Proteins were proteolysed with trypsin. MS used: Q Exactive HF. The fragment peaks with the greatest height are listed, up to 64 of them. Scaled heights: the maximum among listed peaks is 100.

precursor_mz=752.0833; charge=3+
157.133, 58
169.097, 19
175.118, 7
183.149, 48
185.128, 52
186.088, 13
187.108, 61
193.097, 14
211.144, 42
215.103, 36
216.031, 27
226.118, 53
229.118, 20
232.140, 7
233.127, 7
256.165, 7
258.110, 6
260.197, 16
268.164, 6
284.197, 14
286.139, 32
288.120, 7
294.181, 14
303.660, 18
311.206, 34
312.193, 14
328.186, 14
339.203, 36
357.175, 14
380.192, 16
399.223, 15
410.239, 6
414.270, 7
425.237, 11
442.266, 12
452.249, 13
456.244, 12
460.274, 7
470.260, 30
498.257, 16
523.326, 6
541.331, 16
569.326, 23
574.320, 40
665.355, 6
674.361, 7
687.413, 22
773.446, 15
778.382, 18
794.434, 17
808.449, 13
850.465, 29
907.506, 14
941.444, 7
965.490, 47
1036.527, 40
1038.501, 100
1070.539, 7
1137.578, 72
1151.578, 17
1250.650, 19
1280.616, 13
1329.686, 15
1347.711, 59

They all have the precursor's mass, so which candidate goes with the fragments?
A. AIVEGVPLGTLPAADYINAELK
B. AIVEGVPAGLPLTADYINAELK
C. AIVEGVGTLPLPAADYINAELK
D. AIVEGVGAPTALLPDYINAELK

The answer is B.

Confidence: 0.99
Ions assigned: 1137.578 = y(10); 1347.711 = y(12); 157.133 = a(2); 226.118 = internal PAG; 185.128 = b(2); 183.149 = internal LP-28; 965.490 = y(8); 211.144 = internal LP; 1036.527 = y(9); 574.320 = y(5); 339.203 = internal PAGL; 286.139 = internal VEG; 470.260 = b(5); 850.465 = y(7); 569.326 = b(6); 229.118 = internal VE; 169.097 = internal PA; 1250.650 = y(11); 794.434 = b(9); 541.331 = a(6); 260.197 = y(2); 498.257 = internal PLTAD; 1329.686 = y(12)-18; 399.223 = internal IVEG; 294.181 = internal PLT-18; 284.197 = b(3); 312.193 = internal PLT; 186.088 = internal NA; 452.249 = b(5)-18; 442.266 = y(4)-18; 460.274 = y(4); 674.361 = y(12)^2; 288.120 = internal TAD; 268.164 = internal VPA; 665.355 = y(12)-18^2